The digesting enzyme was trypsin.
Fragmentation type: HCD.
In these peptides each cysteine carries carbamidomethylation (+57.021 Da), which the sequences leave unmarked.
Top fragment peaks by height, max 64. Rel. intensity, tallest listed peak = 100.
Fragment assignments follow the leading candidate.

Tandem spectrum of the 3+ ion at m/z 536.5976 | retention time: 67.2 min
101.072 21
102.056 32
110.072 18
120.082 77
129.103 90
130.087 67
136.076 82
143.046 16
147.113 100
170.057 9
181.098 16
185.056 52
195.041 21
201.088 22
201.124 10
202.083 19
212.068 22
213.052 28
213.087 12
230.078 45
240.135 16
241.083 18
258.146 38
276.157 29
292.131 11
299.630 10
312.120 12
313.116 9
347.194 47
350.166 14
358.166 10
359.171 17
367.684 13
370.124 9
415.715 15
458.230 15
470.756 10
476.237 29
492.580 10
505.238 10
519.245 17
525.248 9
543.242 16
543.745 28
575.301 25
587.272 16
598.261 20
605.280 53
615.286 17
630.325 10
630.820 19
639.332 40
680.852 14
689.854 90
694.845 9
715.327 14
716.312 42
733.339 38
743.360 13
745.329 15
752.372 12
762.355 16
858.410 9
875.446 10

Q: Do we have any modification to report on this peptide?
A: No reportable modification.

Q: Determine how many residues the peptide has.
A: Length: 13 residues.

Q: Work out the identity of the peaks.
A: imm Q = 101.072 | imm E = 102.056 | imm F = 120.082 | y1-H2O = 129.103 | y1-NH3 = 130.087 | y1 = 147.113 | int EA = 201.088 | a2 = 202.083 | b2-H2O = 212.068 | b2-NH3 = 213.052 | b2 = 230.078 | y2-H2O = 258.146 | y2 = 276.157 | b5-NH3^2+ = 299.630 | b3-H2O = 313.116 | y3 = 347.194 | y6-H2O^2+ = 358.166 | y4-H2O = 458.230 | y4 = 476.237 | y9^2+ = 575.301 | y5-H2O = 587.272 | b5-NH3 = 598.261 | y5 = 605.280 | b5 = 615.286 | y10-H2O^2+ = 630.325 | y10-NH3^2+ = 630.820 | y10^2+ = 639.332 | y11-H2O^2+ = 680.852 | y11^2+ = 689.854 | y6-H2O = 715.327 | y6-NH3 = 716.312 | y6 = 733.339 | b6-NH3 = 745.329 | b6 = 762.355 | b7-NH3 = 858.410 | b7 = 875.446

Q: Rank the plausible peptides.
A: DNTQRFLQEEAEK - 99%

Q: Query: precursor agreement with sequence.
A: By calculation the m/z is 536.5935, which means an error of +7.6 ppm.